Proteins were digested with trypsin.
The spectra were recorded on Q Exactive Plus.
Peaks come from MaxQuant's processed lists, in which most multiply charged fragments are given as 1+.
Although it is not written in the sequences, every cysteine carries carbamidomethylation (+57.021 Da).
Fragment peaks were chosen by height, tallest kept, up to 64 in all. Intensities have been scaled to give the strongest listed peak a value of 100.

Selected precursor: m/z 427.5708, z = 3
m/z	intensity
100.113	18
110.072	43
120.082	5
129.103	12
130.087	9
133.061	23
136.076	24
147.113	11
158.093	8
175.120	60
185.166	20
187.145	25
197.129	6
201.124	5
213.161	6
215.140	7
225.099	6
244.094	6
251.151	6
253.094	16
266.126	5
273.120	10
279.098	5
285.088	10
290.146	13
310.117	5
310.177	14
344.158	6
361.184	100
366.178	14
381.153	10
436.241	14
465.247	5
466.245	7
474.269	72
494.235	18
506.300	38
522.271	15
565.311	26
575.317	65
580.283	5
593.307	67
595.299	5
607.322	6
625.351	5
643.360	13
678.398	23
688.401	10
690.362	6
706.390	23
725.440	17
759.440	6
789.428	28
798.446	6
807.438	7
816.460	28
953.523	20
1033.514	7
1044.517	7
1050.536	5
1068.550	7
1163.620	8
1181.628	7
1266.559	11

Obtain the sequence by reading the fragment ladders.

A precursor at m/z 427.5708 with charge 3+ means a neutral mass of 1279.691 Da.

Take water plus a proton (19.018) as the start and read the y series from the C-terminus:
y1 175.120: +156.102 = R
y2 290.146: +115.026 = D
y3 361.184: +71.038 = A
y4 474.269: +113.085 = L/I
y5 575.317: +101.048 = T
y6 688.401: +113.084 = L/I
y7 759.440: +71.039 = A
y8 816.460: +57.020 = G
y9 953.523: +137.063 = H
y10 1068.550: +115.027 = D
y11 1181.628: +113.078 = L/I
From the final y ion to the full peptide (MH+): 99.07 = V

Reading the b ions from the N-terminus, with a proton (1.007) as the start:
b2 213.161: +212.154 = a gap that fits L/I + V (order open)
b4 465.247: +252.086 = a gap that fits D + H (order open)
b5 522.271: +57.024 = G
b6 593.307: +71.036 = A
b7 706.390: +113.083 = L/I
b8 807.438: +101.048 = T

The spectrum is assigned to VLDHGAITLADR, calculated mass 1279.688 Da. The mass differences alone cannot distinguish L from I.

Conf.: firm
Marked peaks:
  175.120 y1
  290.146 y2
  361.184 y3
  474.269 y4
  575.317 y5
  688.401 y6
  759.440 y7
  816.460 y8
  953.523 y9
  1068.550 y10
  1181.628 y11
  213.161 b2
  465.247 b4
  522.271 b5
  593.307 b6
  706.390 b7
  807.438 b8
  158.093 y1-NH3
  273.120 y2-NH3
  344.158 y3-NH3
  798.446 y8-H2O
  1050.536 y10-H2O
  1163.620 y11-H2O
  310.177 b3-H2O
  789.428 b8-H2O
  185.166 a2
  565.311 a6
  678.398 a7
  187.145 internal IT-CO
  197.129 internal IT-H2O
  215.140 internal IT
  225.099 internal DH-CO
  253.094 internal DH
  266.126 internal HGA
  310.117 internal DHG
  366.178 internal LDH
  381.153 internal DHGA
  110.072 imm(H)